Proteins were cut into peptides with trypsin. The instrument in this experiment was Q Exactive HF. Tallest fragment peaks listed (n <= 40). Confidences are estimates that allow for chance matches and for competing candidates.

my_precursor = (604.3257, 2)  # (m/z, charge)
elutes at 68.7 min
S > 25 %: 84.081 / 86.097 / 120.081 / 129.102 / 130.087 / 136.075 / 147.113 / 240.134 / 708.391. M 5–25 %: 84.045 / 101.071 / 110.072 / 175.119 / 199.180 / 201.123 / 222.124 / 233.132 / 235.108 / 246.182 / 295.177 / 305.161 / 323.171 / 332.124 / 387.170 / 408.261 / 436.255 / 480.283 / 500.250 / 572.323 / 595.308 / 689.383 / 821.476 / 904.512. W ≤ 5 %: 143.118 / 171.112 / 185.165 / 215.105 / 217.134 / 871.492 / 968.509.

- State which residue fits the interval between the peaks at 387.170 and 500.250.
  With a residue mass of 113.084, leucine or isoleucine (L/I) matches the gap of 113.080.

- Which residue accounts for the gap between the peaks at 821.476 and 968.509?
  The gap amounts to 147.033; the matching residue is methionine (M) with oxidation at residue mass 147.035.

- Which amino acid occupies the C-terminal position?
  The residue is lysine (K).

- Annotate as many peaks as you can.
  147.113: y1
246.182: y2
480.283: y4
595.308: y5
708.391: y6
821.476: y7
968.509: y8
240.134: b2
387.170: b3
500.250: b4
129.102: y1-H2O
130.087: y1-NH3
904.512: y8-CH4SO
222.124: b2-H2O
323.171: b3-CH4SO
436.255: b4-CH4SO
84.045: a1
572.323: parent-CH4SO²⁺
235.108: SF internal
84.081: imm(K-NH3)
86.097: imm(L/I)
101.071: imm(Q)
120.081: imm(F)

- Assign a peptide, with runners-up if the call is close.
  [Gln->pyro-Glu]-QKM[Oxidation]ILDSFVK - very strong, 99%

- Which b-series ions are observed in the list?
  b2, b3 and b4.

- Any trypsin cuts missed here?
  Total missed: 1 (after K2).

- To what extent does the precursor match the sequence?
  That is an error of +4.1 ppm, since the calculated m/z is 604.3232.

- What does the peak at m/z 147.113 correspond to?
  m/z: 147.113 | Ion: y1 | Description: the last residue (K), charge 1+